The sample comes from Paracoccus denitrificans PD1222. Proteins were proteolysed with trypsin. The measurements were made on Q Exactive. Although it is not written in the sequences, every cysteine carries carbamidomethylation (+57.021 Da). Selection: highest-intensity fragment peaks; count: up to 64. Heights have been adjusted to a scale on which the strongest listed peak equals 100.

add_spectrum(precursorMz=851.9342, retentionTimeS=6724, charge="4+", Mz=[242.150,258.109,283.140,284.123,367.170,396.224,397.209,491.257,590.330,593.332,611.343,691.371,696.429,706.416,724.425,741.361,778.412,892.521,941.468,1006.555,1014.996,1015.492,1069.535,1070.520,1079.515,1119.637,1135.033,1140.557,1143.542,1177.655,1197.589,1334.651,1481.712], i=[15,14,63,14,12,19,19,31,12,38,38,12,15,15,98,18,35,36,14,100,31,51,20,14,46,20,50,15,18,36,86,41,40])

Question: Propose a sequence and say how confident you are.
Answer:
1. LPGELTLPANIQEGDYVIFHGAGAYSTVTNTR - 0.98

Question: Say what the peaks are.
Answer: 242.15 int(IQ) | 258.11 int(QE) | 283.14 int(PAN) | 284.12 int(PGE) | 396.22 int(LPAN) | 397.21 b4 | 491.26 y4 | 590.33 y5 | 593.33 b6-18 | 611.34 b6 | 691.37 y6 | 696.43 a7 | 706.42 b7-18 | 724.43 b7 | 741.36 y14^2 | 778.41 y7 | 892.52 b9 | 941.47 y8 | 1006.56 b10 | 1015.00 y19^2 | 1015.49 y19^2 13C | 1069.54 y10 | 1070.52 y20-18^2 | 1079.52 y20^2 | 1119.64 b11 | 1135.03 y21-17^2 | 1140.56 y11 | 1143.54 y21^2 | 1197.59 y12 | 1334.65 y13 | 1481.71 y14

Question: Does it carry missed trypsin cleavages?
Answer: None were missed.